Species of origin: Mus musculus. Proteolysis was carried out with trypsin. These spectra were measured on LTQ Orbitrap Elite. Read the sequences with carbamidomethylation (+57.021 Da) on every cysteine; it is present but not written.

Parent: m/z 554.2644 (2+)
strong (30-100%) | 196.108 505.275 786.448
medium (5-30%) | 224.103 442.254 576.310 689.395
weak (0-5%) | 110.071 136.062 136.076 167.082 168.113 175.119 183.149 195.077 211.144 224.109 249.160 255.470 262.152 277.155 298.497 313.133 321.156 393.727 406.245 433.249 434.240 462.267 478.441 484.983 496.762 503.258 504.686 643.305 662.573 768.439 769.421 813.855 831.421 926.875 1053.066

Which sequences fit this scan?
1. GS[Phospho]PPINSLSR - very strong

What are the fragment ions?
786.448 [y7] | 505.275 [prec-H3PO4++] | 224.103 [b3-H3PO4] | 442.254 [y8++] | 576.310 [y5] | 689.395 [y6] | 462.267 [y4] | 393.727 [y7++] | 175.119 [y1] | 769.421 [y7-NH3] | 768.439 [y7-H2O] | 433.249 [y8-H2O++] | 262.152 [y2] | 211.144 [internal PI] | 321.156 [b4-H3PO4] | 434.240 [b5-H3PO4] | 183.149 [internal PI-CO]

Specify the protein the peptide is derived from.
Solute carrier family 45 member 4 (Slc45a4, Q0P5V9), residues 407 to 416.

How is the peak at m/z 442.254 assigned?
The peak at m/z 442.254 comes from y8++, that is, the last 8 residues (PPINSLSR), charge 2+.

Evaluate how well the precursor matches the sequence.
Calculated m/z: 554.2633; error: +1.9 ppm.